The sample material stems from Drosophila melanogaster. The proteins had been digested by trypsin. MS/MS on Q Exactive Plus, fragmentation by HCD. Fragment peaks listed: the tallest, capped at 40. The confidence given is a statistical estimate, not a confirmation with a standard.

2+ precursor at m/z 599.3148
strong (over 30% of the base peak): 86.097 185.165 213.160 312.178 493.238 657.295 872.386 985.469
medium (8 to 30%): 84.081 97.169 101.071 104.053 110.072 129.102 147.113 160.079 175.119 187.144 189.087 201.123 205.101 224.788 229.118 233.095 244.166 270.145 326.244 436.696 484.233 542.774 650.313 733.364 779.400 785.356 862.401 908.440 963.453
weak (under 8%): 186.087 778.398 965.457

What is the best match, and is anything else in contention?
LVLSQTEDHR
Estimated probability: 99%

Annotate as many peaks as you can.
- b2, 213.160
- a2, 185.165
- y8^2, 493.238
- y7, 872.386
- y8, 985.469
- L/I immonium, 86.097
- y2, 312.178
- y5, 657.295
- y7^2, 436.696
- y1, 175.119
- y6, 785.356
- y8-18^2, 484.233
- b3, 326.244
- Q immonium, 101.071
- internal-LS, 201.123
- y9^2, 542.774
- H immonium, 110.072

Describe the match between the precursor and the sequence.
Since the calculated m/z is 599.3148, the error works out to +0.1 ppm.

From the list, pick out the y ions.
y1, y2, y5, y6, y7, y8 and y9.